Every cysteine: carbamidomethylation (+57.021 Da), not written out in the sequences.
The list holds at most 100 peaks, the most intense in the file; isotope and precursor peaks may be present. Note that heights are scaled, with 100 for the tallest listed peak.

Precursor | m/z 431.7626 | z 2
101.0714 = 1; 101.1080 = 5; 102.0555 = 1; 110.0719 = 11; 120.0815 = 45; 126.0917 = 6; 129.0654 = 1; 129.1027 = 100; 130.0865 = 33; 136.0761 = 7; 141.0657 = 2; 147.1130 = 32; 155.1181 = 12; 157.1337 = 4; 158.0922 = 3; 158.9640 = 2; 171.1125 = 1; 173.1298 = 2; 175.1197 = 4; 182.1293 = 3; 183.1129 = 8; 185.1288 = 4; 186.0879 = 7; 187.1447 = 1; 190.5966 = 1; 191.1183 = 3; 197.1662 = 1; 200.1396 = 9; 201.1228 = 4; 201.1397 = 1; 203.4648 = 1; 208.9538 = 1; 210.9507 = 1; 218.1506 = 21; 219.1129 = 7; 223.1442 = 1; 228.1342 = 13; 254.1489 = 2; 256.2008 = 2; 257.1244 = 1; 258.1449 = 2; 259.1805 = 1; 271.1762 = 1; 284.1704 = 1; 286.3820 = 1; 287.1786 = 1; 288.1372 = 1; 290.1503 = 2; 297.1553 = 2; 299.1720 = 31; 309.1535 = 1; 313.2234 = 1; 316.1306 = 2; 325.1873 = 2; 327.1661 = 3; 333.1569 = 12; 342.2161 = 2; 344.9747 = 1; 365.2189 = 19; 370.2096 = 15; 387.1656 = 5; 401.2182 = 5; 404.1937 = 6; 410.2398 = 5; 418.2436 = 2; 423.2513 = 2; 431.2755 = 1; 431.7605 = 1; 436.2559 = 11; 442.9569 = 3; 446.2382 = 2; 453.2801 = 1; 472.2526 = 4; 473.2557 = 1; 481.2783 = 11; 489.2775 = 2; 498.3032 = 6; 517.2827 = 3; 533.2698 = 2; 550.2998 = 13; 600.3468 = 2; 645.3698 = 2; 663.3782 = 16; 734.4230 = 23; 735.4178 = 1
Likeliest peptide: KALNAFAK
Probability correct: 99%
Could also be: none found
Modified residues: none
Elemental formula: C40H67N11O10
Theoretical neutral mass: 861.5072 Da
Error: +3.9 ppm
Share of listed intensity explained: 81%
Protein: Transketolase (tkt, A0A0B7GWP7)
Precursor neutral mass: 861.511 Da
Explained peaks: 101.1080 = a1 | 120.0815 = Imm-F | 129.1027 = y1-H2O | 130.0865 = y1-NH3 | 147.1130 = y1 | 157.1337 = int(AL-CO) | 158.0922 = int(NA-CO) | 182.1293 = b2-H2O | 183.1129 = b2-NH3 | 185.1288 = int(AL) | 186.0879 = int(NA) | 191.1183 = int(AF-CO) | 200.1396 = b2 | 201.1228 = y2-NH3 | 218.1506 = y2 | 219.1129 = int(AF) | 228.1342 = int(LN) | 290.1503 = int(AFA) | 299.1720 = int(ALN) | 313.2234 = b3 | 333.1569 = int(NAF) | 365.2189 = y3 | 370.2096 = int(ALNA) | 404.1937 = int(NAFA) | 410.2398 = b4-NH3 | 418.2436 = y4-H2O | 423.2513 = prec-NH3++ | 431.7605 = prec++ | 436.2559 = y4 | 446.2382 = int(LNAF) | 481.2783 = b5-NH3 | 498.3032 = b5 | 533.2698 = y5-NH3 | 550.2998 = y5 | 645.3698 = b6 | 663.3782 = y6 | 734.4230 = y7

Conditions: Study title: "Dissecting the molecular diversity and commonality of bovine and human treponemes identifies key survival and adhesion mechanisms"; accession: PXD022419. Conditions of this sample: material: cell pellet. The digesting enzyme was trypsin. What were the spectra measured on? Q Exactive.